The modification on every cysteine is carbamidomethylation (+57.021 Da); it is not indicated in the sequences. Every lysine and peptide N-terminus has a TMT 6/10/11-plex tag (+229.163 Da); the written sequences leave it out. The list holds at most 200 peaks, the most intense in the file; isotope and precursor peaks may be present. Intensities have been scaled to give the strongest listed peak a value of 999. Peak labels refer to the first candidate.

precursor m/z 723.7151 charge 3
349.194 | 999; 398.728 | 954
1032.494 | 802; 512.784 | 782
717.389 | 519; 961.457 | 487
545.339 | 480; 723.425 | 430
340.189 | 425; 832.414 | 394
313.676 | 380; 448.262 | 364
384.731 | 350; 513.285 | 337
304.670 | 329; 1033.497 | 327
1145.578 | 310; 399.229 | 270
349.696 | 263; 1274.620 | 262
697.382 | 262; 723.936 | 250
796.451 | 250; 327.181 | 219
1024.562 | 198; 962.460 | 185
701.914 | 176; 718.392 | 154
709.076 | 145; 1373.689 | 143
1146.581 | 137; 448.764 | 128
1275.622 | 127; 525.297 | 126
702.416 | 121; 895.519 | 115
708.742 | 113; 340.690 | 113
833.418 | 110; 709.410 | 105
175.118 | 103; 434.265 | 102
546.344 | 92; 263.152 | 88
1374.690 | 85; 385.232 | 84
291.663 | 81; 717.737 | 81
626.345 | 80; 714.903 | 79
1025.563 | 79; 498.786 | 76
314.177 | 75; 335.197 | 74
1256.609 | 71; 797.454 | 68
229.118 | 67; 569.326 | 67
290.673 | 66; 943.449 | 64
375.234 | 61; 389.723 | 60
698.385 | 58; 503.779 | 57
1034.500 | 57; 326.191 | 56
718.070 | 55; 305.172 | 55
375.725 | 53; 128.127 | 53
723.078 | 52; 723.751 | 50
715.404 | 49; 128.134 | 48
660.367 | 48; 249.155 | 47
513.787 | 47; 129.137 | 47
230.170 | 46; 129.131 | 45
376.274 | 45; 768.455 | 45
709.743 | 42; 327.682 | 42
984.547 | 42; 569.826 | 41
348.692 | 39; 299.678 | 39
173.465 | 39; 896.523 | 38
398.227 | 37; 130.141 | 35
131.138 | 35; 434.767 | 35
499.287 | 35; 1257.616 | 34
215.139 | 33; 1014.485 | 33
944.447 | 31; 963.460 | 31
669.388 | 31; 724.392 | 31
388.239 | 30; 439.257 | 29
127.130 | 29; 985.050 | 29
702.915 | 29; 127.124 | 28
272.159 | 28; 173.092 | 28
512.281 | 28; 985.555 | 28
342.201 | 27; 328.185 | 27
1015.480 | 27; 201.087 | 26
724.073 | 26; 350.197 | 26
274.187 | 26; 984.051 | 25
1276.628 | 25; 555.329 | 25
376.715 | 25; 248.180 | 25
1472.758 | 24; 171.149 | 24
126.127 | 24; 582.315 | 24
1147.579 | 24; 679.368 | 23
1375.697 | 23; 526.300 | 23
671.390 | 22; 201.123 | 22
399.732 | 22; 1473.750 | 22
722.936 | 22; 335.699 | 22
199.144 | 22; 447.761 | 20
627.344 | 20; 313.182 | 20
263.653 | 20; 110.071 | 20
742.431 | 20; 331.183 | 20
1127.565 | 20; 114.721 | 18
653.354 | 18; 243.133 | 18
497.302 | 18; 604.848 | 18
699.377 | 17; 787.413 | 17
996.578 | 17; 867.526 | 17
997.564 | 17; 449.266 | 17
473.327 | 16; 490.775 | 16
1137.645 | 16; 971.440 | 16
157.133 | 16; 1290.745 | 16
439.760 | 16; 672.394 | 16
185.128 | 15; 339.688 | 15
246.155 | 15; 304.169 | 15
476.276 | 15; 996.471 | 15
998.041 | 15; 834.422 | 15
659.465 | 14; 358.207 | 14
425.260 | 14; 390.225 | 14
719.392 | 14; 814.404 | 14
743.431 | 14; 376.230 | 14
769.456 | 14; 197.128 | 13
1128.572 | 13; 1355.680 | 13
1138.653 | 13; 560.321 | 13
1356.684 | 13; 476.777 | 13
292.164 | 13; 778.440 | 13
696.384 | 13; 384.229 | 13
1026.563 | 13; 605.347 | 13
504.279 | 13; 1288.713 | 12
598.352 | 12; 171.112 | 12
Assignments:
ion	m/z
y_1	175.118
y_2	274.187
y_3	375.234
y_5	545.339
y_6	660.367
y_7	717.389
y_8	832.414
y_9	961.457
y_10	1032.494
y_11	1145.578
y_12	1274.620
y_13	1373.689
y_14	1472.758
b_2	388.239
b_3	525.297
b_3(2+)	263.152
b_4	626.345
b_4(2+)	313.676
b_5	697.382
b_5(2+)	349.194
b_6	796.451
b_6(2+)	398.728
b_7	895.519
b_7(2+)	448.262
b_8	1024.562
b_8(2+)	512.784
b_9	1137.645
b_9(2+)	569.326
b_10(2+)	604.848
y_3-17	358.207
y_7-18	699.377
y_8-18	814.404
y_9-18	943.449
y_10-18	1014.485
y_11-18	1127.565
y_12-18	1256.609
y_13-18	1355.680
b_4-18(2+)	304.670
b_5-18	679.368
b_5-18(2+)	340.189
b_6-18	778.440
b_6-18(2+)	389.723
b_7-18(2+)	439.257
b_8-18(2+)	503.779
b_9-18(2+)	560.321
a_3	497.302
a_4	598.352
a_5	669.388
a_6	768.455
a_7	867.526
int(IA-28)	157.133
int(AV)	171.112
int(VV-28)	171.149
int(TA)	173.092
int(IA)	185.128
int(LT-18)	197.128
int(VV)	199.144
int(AE)	201.087
int(TV)	201.123
int(LT)	215.139
int(VE)	229.118
int(EI)	243.133
int(TAV)	272.159
int(VVE)	328.185
int(VEI)	342.201
imm. H	110.071
tag ion	230.170
reporter	126.127
reporter	127.124
reporter	127.130
reporter	128.127
reporter	128.134
reporter	129.131
reporter	129.137
reporter	130.141
reporter	131.138
b_3(2+) iso1	263.653
b_4-18(2+) iso1	305.172
b_4(2+) iso1	314.177
b_5-18(2+) iso1	340.690
b_5(2+) iso1	349.696
b_5(2+) iso2	350.197
b_6-18(2+) iso1	390.225
b_6(2+) iso1	399.229
b_6(2+) iso2	399.732
b_7-18(2+) iso1	439.760
b_7(2+) iso1	448.764
b_7(2+) iso2	449.266
b_8-18(2+) iso1	504.279
b_8(2+) iso1	513.285
b_8(2+) iso2	513.787
b_3 iso1	526.300
y_5 iso1	546.344
b_9(2+) iso1	569.826
b_10(2+) iso1	605.347
b_4 iso1	627.344
b_5 iso1	698.385
y_7 iso1	718.392
y_7 iso2	719.392
a_6 iso1	769.456
b_6 iso1	797.454
y_8 iso1	833.418
y_8 iso2	834.422
b_7 iso1	896.523
y_9-18 iso1	944.447
y_9 iso1	962.460
y_9 iso2	963.460
y_10-18 iso1	1015.480
b_8 iso1	1025.563
b_8 iso2	1026.563
y_10 iso1	1033.497
y_10 iso2	1034.500
y_11-18 iso1	1128.572
b_9 iso1	1138.653
y_11 iso1	1146.581
y_11 iso2	1147.579
y_12-18 iso1	1257.616
y_12 iso1	1275.622
y_12 iso2	1276.628
y_13-18 iso1	1356.684
y_13 iso1	1374.690
y_13 iso2	1375.697
y_14 iso1	1473.750
Peptide call: TGHTAVVEIAEDGDGLTVR, probability 99%
Error: -1.9 ppm
Explained intensity: 77%
Bond coverage: 16 of 18
Species: Chaetomium thermophilum

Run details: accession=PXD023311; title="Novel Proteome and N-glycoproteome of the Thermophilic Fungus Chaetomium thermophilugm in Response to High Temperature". The material is from Thermochaetoides thermophila. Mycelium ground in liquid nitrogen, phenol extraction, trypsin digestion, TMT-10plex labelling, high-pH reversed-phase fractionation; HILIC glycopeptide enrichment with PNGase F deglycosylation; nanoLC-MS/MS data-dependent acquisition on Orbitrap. Conditions of this sample: strain: CGMCC 3.17990; material: mycelium; medium: CCM medium; time: 3 days growth; temperature: 30, 50 and 55 °C mixed in one TMT set; fraction: 5. The protein sample was treated with trypsin for digestion. Acquisition details: instrument Q Exactive Plus, fragmentation HCD.